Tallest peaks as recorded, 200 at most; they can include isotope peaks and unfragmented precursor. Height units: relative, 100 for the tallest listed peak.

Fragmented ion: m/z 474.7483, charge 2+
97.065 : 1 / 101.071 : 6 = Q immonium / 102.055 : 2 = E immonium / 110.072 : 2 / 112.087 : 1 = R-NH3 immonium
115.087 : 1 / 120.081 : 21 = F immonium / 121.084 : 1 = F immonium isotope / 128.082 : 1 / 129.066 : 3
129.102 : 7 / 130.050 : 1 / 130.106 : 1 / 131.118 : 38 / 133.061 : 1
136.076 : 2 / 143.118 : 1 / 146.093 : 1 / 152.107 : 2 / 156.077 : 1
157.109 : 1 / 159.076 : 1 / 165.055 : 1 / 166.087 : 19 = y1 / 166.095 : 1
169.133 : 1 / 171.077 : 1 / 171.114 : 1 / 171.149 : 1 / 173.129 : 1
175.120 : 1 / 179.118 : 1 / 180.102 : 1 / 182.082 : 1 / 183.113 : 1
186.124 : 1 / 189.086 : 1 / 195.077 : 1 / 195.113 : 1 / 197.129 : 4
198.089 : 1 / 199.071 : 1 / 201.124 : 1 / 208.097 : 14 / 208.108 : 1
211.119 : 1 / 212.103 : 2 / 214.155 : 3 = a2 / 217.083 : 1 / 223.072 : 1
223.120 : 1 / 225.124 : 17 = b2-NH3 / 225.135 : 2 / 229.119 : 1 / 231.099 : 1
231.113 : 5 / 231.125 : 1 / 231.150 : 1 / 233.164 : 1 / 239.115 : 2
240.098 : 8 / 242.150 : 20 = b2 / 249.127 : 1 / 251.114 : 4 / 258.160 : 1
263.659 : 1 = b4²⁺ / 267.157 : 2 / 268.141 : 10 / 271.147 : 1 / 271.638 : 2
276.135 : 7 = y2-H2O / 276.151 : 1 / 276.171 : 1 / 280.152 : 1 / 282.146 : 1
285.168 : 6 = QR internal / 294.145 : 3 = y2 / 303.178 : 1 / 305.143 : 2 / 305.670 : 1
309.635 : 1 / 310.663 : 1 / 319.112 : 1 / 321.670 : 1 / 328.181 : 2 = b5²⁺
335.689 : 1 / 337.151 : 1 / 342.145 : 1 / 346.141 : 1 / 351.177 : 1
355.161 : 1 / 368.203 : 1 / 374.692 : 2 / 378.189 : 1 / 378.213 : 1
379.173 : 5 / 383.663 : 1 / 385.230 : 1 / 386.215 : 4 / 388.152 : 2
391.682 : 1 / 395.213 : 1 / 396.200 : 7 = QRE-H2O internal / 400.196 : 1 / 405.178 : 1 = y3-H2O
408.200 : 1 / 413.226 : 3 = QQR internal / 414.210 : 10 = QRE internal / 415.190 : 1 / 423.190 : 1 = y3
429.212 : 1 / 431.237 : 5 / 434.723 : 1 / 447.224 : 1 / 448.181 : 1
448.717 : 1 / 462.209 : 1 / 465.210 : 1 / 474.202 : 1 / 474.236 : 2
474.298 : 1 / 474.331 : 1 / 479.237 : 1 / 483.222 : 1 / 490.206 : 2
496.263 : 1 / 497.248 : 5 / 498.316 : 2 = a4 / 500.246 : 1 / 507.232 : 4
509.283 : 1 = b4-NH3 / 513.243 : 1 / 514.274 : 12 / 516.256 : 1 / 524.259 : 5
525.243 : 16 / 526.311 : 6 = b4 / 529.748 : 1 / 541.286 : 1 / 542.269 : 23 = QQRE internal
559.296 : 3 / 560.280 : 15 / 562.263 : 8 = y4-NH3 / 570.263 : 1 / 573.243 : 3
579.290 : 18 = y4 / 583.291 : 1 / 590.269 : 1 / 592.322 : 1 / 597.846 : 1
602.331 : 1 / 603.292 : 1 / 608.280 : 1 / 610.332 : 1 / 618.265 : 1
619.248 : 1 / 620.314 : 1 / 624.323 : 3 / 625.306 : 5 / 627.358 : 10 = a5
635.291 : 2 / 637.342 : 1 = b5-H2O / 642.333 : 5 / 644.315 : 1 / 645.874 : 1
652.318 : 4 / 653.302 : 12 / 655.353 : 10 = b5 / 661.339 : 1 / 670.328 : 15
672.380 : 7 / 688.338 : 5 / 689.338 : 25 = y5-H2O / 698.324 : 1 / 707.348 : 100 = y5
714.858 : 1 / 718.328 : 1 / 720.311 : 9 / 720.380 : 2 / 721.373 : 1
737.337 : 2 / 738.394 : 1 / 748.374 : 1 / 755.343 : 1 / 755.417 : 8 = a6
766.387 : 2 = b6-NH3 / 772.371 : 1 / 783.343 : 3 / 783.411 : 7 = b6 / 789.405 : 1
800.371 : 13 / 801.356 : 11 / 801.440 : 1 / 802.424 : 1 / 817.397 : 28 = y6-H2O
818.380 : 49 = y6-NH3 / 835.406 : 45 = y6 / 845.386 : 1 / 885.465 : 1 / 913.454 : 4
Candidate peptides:
1. LQQREQF (confidence 0.99)
PTMs: none
Molecular formula: C41H65N13O13
Error: -0.5 ppm
Matched intensity: 56%
Bond coverage: 6 of 6
Neutral mass: 947.482 Da
Residues whose order the peaks leave open: none

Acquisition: The sample was prepared from Caenorhabditis elegans. Sample details: strain: syp-4::ha(ie29); gfp::cosa-1(meIs8); genotype: HA-tagged SYP-4, GFP-tagged COSA-1; material: meiotic nuclei from germline; time: young adult (48 hours after L1); medium: peptone-enriched nematode growth medium with E. coli OP50; treatment: bait: anti-HA antibody (SYP-4::HA); extract: anti-HA immunoprecipitation, in-gel digestion. Digestion of the proteins employed chymotrypsin.